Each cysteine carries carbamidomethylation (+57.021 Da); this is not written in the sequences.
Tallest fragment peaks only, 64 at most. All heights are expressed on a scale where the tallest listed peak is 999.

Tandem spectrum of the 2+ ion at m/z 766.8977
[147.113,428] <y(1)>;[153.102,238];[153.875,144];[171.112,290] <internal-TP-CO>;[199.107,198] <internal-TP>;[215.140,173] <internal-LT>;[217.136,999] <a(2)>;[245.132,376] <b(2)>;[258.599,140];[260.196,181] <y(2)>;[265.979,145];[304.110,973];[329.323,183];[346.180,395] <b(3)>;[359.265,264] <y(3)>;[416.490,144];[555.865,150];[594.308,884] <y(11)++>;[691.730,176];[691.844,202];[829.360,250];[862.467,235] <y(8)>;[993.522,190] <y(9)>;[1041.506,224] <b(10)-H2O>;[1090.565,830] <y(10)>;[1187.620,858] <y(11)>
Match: MLTPPMGTVMDVLK (99%)
Modifications: none; Precursor mass error: -0.2 ppm; Matched intensity: 70%; Backbone bonds with an ion: 8 of 13; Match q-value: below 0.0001; Protein: Transforming growth factor-beta-induced protein ig-h3 (TGFBI, P55906); Protein's organism: Bos taurus; Measured neutral mass: 1531.781 Da

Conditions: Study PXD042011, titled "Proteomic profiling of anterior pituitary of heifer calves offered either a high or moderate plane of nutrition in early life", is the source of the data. Source organism: Bos taurus. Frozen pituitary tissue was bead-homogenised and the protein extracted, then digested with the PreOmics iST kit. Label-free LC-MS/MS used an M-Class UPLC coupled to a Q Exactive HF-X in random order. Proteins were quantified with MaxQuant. The sample: material: anterior pituitary; time: 21 weeks of age. The protease here was trypsin. The fragments were produced by HCD.